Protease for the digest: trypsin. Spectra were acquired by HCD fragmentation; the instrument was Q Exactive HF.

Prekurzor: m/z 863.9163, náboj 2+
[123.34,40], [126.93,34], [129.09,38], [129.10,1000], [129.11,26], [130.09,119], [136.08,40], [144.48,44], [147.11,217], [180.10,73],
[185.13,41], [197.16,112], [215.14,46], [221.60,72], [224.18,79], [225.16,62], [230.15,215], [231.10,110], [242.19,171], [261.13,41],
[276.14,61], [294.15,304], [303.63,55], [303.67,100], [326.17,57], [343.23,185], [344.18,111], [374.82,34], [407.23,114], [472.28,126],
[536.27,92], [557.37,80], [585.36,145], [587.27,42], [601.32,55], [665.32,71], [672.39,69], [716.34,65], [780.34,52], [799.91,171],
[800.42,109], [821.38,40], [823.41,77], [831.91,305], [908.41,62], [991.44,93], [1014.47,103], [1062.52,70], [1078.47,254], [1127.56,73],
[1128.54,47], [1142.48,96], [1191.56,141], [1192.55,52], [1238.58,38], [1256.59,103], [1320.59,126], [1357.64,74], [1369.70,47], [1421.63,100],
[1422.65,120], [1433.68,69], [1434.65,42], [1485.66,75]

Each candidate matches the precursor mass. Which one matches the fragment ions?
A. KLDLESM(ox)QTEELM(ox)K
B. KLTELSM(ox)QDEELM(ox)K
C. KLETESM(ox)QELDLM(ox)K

KLTELSM(ox)QDEELM(ox)K, choice B.

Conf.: 99%
Identified fragments: 129.10 (y1-18), 130.09 (y1-17), 147.11 (y1), 224.18 (b2-18), 225.16 (b2-17), 230.15 (y2-64), 242.19 (b2), 276.14 (y2-18), 294.15 (y2), 326.17 (int LTE-18), 343.23 (b3), 344.18 (int LTE), 407.23 (y3), 472.28 (b4), 536.27 (y4), 585.36 (b5), 587.27 (b10-18^2), 601.32 (y5-64), 665.32 (y5), 672.39 (b6), 716.34 (y6-64), 780.34 (y6), 831.91 (precursor-64^2), 908.41 (y7), 991.44 (y8-64), 1062.52 (b9), 1078.47 (y9-64), 1127.56 (b10-64), 1142.48 (y9), 1191.56 (b10), 1256.59 (b11-64), 1320.59 (b11), 1433.68 (b12), 1485.66 (y12)